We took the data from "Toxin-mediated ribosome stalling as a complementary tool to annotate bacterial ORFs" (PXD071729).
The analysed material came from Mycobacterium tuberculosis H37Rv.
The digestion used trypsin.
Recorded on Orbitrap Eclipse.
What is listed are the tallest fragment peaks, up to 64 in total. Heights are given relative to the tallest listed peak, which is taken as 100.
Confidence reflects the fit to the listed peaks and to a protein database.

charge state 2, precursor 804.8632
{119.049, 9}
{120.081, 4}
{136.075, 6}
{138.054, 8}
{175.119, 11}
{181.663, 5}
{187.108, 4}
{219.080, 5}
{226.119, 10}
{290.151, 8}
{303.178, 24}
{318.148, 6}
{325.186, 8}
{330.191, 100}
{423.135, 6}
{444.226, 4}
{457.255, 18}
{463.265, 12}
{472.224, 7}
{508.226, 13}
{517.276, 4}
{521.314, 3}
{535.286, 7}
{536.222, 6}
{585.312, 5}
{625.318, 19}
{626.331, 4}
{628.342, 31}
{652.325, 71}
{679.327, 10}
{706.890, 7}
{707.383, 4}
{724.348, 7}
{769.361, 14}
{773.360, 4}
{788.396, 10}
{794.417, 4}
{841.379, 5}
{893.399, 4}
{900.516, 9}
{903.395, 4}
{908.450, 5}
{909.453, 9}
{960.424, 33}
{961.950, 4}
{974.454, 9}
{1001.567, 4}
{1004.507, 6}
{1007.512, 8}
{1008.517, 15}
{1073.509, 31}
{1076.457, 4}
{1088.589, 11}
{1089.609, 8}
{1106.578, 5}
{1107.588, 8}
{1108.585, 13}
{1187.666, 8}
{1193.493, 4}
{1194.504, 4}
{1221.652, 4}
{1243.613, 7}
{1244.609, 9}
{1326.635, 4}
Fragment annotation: {"y1+": 175.12, "b2+": 219.08, "y2+": 303.18, "internal M[+15.9949]GI": 318.15, "b4+": 423.14, "internal ILGC[+57.0215]": 444.23, "b5-CH4SO+": 472.22, "a5+": 508.23, "b5+": 536.22, "b6-CH4SO+": 585.31, "y5+": 628.34, "y7+": 903.40, "y8+": 960.42, "y9+": 1073.51, "y11+": 1243.61, "y11+ 13C": 1244.61}
Best hit: AM[+15.9949]M[+15.9949]GILGC[+57.0215]DPLDQR
Reliability: 99%
Modifications: oxidation on M2, oxidation on M3 and carbamidomethylation on C8
Elemental formula: C64H109N19O23S3
Calculated mass: 1607.7106 Da
Explained intensity: 29%
Cleavages seen: 9 of 13
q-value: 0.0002
Protein: Cysteine--tRNA ligase (cysS, P9WFW1)
Position in protein: 388-401
Measured neutral mass: 1607.712 Da